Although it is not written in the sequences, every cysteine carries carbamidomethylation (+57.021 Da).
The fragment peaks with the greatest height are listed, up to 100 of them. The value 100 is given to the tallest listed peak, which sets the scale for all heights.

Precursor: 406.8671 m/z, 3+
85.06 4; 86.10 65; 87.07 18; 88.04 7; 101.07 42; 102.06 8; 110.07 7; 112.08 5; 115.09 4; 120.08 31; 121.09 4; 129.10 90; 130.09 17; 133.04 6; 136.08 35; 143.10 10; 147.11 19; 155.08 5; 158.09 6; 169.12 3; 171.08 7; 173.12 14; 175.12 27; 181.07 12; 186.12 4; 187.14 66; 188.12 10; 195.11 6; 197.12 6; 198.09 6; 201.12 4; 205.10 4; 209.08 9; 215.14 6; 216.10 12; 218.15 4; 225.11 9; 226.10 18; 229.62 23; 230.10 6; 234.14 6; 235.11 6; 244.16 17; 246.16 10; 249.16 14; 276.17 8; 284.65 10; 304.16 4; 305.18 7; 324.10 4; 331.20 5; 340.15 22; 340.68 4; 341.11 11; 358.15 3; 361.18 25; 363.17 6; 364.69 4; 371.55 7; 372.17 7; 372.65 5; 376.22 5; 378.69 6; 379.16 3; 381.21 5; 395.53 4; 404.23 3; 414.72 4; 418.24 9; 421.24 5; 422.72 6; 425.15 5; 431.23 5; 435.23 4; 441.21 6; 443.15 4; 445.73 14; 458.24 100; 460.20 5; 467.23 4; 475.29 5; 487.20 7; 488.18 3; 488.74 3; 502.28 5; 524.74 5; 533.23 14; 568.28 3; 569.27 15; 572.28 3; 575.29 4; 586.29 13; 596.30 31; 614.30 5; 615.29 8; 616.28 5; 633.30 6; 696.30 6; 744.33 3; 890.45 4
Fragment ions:
y1 +R: 175.12
y2 +E: 304.16
y3 +G: 361.18
y4 +P: 458.24
y4 2+: 229.62
y5 +Q: 586.29
y7 2+ +FK: 431.23
y8 2+ +D: 488.74
b5: 633.30
y1-NH3: 158.09
y4-NH3: 441.21
y5-H2O: 568.28
y5-NH3: 569.27
y5-H2O 2+: 284.65
y7-NH3 2+: 422.72
b3-NH3: 341.11
b4-NH3: 488.18
b5-H2O: 615.29
b5-NH3: 616.28
b6-NH3: 744.33
b6-H2O 2+: 372.17
a1: 101.07
FKQ internal: 404.23
Imm-D: 88.04
Imm-F: 120.08
Imm-F M+1: 121.09
Likeliest peptide: QNDFKQPGER
Confidence: 95%
PTMs: none
Chemical formula: C51H79N17O18
Matched intensity: 32%
Backbone bonds with an ion: 7 of 9
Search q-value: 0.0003
Neutral mass: 1217.579 Da
Residues whose order the peaks leave open: Q1-N2, F4-K5

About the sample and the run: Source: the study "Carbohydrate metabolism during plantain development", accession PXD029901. The sample was obtained from Musa AAB Group. Fruit pulp proteomes of two plantain banana cultivars were followed from bunch emergence to maturity to study starch and sugar synthesis and breakdown. Five plants per cultivar were sampled repeatedly, one fruit per plant, at successive weeks after bunch emergence (6 to 12 weeks analysed by proteomics), combined with metabolite quantification and flux modelling. Enzyme: trypsin. The mass spectrometer was Q Exactive.